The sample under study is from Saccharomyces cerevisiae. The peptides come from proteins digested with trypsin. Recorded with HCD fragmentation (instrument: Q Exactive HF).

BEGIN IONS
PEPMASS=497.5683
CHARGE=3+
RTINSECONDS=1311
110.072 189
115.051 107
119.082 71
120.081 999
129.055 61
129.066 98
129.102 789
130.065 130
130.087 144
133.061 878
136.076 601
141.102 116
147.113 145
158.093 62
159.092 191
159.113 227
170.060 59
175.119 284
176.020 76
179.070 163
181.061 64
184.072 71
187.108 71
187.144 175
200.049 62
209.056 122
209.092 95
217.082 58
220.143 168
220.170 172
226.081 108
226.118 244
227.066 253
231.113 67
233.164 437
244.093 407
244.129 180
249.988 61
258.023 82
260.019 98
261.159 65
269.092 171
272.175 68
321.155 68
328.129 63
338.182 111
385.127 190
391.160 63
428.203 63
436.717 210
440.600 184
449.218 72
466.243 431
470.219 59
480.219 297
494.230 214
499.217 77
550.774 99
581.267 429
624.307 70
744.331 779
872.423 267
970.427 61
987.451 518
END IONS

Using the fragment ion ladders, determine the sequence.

Precursor (3+) at m/z 497.5683: neutral mass 1489.683 Da.

y ladder from the C-terminus, baseline water + proton = 19.018:
y1 175.119: +156.101 = R
y2 338.182: +163.063 = Y
y3 466.243: +128.061 = Q
y4 581.267: +115.024 = D
y5 744.331: +163.064 = Y
y6 872.423: +128.092 = K
y7 987.451: +115.028 = D
Subtract the last y ion from the whole peptide (MH+): 503.24 = a stretch of undetermined residues

b ladder, starting at 1.007 for a proton, read from the N-terminus:
b2 244.093: +243.086 = a gap that may be D + Q, or E + N, or G + W (this step gives no order)
b3 391.160: +147.067 = F

Joining the ladders at b 391.160 and y 987.451: 113.09 = L/I

So far the sequence reads <gap 243.086>FLDKYDQYR, with masses in place of the unread parts. Mass does not tell L from I, so L stands for either.

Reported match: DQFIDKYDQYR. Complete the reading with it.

The gap of 243.086 is DQ, calculated 243.086.
Total: 1489.684 Da calculated, 1489.683 Da from the precursor.

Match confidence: very high
Matched peaks: 120.081 imm F, 744.331 y5, 136.076 imm Y, 987.451 y7, 233.164 FI-CO internal, 466.243 y3, 581.267 y4, 244.093 b2, 175.119 y1, 872.423 y6, 227.066 b2-NH3, 494.230 y7²⁺, 436.717 y6²⁺, 244.129 DK internal, 338.182 y2, 226.081 b2-H2O, 550.774 y8²⁺, 449.218 y3-NH3, 624.307 y9²⁺, 321.155 y2-NH3, 261.159 FI internal, 428.203 y6-NH3²⁺, 391.160 b3, 158.093 y1-NH3, 970.427 y7-NH3